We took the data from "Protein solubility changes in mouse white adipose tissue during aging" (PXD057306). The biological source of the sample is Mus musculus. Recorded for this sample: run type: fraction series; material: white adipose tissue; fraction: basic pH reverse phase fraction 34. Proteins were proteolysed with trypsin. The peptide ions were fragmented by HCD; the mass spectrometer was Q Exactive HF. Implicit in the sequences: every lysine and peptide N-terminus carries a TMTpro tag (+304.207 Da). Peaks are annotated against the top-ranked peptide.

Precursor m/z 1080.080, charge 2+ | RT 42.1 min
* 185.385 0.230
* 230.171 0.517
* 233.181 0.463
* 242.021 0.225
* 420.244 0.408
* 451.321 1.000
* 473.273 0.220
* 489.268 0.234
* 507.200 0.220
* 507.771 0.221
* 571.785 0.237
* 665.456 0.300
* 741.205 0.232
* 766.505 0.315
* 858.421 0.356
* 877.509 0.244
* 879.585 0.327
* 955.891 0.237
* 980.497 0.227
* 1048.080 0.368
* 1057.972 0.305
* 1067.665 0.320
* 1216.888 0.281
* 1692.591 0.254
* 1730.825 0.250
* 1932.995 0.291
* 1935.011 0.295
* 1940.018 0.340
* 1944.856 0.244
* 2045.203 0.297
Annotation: y1 at 451.321, y3 at 665.456, y4 at 766.505, y5 at 879.585, y7 at 1067.665, b1 at 420.244, b5 at 858.421, b2-H2O at 489.268, precursor-CH4SO++ at 1048.080
Best hit: DSTYSM(ox)SSTLTLTK - near certain, 99%
PTMs: oxidation on M6 | Elemental formula: C80[13C]14H157N17[15N]4O33S | Bonds covered: 7 of 13 | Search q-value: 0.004 | Neutral mass: 2158.145 Da